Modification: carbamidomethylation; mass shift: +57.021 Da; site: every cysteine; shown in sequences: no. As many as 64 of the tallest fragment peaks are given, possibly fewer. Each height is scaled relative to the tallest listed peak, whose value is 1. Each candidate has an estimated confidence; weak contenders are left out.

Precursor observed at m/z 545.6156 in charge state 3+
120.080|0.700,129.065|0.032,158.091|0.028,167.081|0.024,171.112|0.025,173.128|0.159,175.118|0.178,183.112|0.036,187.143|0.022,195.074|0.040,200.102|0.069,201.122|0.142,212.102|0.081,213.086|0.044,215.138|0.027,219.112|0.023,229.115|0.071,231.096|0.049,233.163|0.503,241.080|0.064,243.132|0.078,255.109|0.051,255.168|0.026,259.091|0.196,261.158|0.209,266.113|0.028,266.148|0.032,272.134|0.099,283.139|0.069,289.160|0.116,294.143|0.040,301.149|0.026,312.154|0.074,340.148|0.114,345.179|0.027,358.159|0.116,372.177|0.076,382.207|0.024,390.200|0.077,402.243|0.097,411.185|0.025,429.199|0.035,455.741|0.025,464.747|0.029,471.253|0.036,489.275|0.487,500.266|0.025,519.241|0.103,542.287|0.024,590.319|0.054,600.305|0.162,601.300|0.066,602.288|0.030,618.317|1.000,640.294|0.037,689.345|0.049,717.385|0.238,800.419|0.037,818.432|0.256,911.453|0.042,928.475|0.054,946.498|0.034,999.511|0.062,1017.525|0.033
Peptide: FLEEVAQTVESLNR (firm)
Theoretical neutral mass: 1633.8312 Da
Precursor mass error: -3.8 ppm
Share of listed intensity explained: 71%
Backbone bonds with an ion: 11 of 13
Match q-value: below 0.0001
Protein: Putative Cell division protein DivIVA (NITMOv2_0633, A0A0K2G888)
Position in protein: 32-45
Precursor neutral mass: 1633.825 Da
Residues the ladder does not order: F1-L2, V5-A6
Marked peaks: 120.080 -> immonium F; 233.163 -> a(2); 489.275 -> y(4); 818.432 -> y(7); 717.385 -> y(6); 261.158 -> b(2); 259.091 -> int EE; 175.118 -> y(1); 600.305 -> b(5)-H2O; 173.128 -> int TV-CO; 201.122 -> int TV; 358.159 -> int EEV; 289.160 -> y(2); 340.148 -> int EEV-H2O; 519.241 -> b(4); 272.134 -> y(2)-NH3; 402.243 -> y(3); 243.132 -> int LE; 390.200 -> b(3); 372.177 -> int LEE; 229.115 -> int EV; 200.102 -> int AQ; 241.080 -> int EE-H2O; 999.511 -> b(9)-H2O; 928.475 -> y(8)-H2O; 689.345 -> b(6); 231.096 -> int EE-CO; 800.419 -> y(7)-H2O; 183.112 -> int TV-H2O; 429.199 -> int EEVA; 946.498 -> y(8); 1017.525 -> b(9); 464.747 -> y(8)-H2O++; 158.091 -> y(1)-NH3; 215.138 -> int LE-CO; 301.149 -> y(5)-NH3++; 171.112 -> int VA; 500.266 -> y(9)-H2O++

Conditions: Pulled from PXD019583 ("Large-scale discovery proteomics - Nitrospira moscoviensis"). Organism(s): Nitrospira moscoviensis. Recorded for this sample: run type: fraction series; strain: M-1; genome: NZ_CP011801.1; material: cells; medium: NOB mineral salts medium with nitrite; setting: membrane bioreactor, steady state; extract: soluble protein fraction, high pH reversed-phase fractionated; fraction: high pH fraction 6. Digestion of the proteins employed trypsin. The mass spectrometer used for acquisition was Q Exactive.